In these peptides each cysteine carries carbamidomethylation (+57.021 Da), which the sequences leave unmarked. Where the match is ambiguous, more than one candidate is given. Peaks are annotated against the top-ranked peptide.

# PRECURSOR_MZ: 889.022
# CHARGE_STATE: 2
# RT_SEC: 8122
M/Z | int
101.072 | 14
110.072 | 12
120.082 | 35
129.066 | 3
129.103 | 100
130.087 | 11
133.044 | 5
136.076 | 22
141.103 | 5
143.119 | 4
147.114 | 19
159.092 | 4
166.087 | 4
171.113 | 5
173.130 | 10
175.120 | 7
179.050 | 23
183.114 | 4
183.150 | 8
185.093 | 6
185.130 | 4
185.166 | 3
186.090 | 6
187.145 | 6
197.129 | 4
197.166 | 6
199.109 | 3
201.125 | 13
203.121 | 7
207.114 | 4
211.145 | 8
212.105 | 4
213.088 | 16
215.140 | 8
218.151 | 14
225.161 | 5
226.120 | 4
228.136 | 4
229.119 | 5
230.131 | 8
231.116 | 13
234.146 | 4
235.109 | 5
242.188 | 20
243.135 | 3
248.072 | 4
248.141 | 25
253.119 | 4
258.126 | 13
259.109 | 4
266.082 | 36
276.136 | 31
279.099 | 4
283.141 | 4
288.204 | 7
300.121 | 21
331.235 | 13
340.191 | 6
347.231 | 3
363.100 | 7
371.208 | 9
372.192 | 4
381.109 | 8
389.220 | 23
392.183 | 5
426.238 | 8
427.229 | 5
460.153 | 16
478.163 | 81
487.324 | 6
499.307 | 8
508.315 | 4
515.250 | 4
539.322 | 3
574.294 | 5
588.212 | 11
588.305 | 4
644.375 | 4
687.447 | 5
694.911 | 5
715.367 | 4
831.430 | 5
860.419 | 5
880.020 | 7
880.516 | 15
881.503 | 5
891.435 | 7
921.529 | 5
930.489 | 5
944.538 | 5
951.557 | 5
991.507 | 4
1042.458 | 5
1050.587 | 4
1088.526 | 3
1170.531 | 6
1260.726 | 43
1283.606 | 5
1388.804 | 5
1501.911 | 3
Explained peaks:
  101.072 a(1)
  120.082 Imm-F
  129.103 y(1)-H2O
  130.087 y(1)-NH3
  147.114 y(1)
  201.125 y(2)-NH3
  218.151 y(2)
  248.141 a(2)
  258.126 b(2)-H2O
  259.109 b(2)-NH3
  276.136 b(2)
  331.235 y(3)
  340.191 internal PLE
  371.208 b(3)-H2O
  372.192 b(3)-NH3
  389.220 b(3)
  487.324 y(5)
  499.307 b(4)-H2O
  574.294 internal PLESF
  687.447 y(7)
  694.911 y(13)++
  880.020 precursor-H2O++
  880.516 precursor-NH3++
  1050.587 y(10)
  1260.726 y(12)
  1501.911 y(14)
Plausible peptides:
1. QFLKPLESFSLGVLAK 99%
Bond coverage: 9 of 15; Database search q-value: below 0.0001; Protein: Mitochondrial thiamine pyrophosphate carrier 1 (ANT1, Q5AAQ7); Residues: 223-238; Stretches of unproven order: Q1-F2, P5-L6, E7-F9, S10-L11, G12-V13

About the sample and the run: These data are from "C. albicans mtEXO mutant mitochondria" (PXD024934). The specimen is from Candida albicans. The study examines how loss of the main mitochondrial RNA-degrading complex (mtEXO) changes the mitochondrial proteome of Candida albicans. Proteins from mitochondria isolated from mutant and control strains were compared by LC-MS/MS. Sample details: material: isolated mitochondria; extract: FASP trypsin digest. Protein digestion was performed with trypsin. The instrument in this experiment was LTQ Orbitrap Elite; ions were fragmented by HCD.